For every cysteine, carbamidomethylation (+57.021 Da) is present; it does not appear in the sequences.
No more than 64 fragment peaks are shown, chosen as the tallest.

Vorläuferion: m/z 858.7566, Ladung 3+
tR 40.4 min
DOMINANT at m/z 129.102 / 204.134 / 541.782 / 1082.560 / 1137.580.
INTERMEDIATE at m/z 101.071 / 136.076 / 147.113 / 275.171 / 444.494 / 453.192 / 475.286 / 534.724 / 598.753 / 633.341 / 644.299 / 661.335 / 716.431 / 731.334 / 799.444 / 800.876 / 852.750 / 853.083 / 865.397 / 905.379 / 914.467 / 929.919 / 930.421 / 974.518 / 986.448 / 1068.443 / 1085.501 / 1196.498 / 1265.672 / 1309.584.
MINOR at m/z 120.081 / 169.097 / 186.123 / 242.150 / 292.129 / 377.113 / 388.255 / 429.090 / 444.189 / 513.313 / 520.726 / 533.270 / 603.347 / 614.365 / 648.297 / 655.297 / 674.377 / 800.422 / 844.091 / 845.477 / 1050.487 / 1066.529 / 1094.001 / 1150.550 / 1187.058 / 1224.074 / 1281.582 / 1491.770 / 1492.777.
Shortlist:
1. (carb)-SRAEAESMYQIKYEELQSLAGK | confident, 99%
Chemical formula: C110H176N30O39S
Calculated mass: 2573.2432 Da
Precursor mass error: +1.9 ppm
Explained intensity: 64%
Organism: Homo sapiens
Measured neutral mass: 2573.248 Da
Residues whose order the peaks leave open: S1-M8
Labelled peaks:
y1-H2O 129.102
y10 1137.580
y2 204.134
b8 905.379
y3 275.171
b10 1196.498
b11 1309.584
Y immonium 136.076
b13++ 800.876
p-NH3+++ 853.083
y11++ 633.341
y9 974.518
b9 1068.443
b15++ 13C 930.421
y11 1265.672
y5 475.286
b10++ 598.753
b14++ 865.397
y7 716.431
b15++ 929.919
y1 147.113
b18-NH3++ 1085.501
b8++ 453.192
p-H2O+++ 852.750
Q immonium 101.071
b9++ 534.724
y6 603.347
y8 845.477
YQ internal 292.129
y2-H2O 186.123
y4 388.255
b18++ 1094.001
b17++ 1050.487
b11++ 655.297
QI internal 242.150
b8-H2O++ 444.189
a11 1281.582
b19++ 1150.550

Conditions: Origin (species): Homo sapiens. The sample: clinical group: histologically normal; time: fetal; material: placenta; extract: SDS-PAGE gel protein fractionation; method: gel fractionation, LTQ Orbitrap Velos; fraction: 01. Digestion: trypsin. Fragmentation was done with HCD.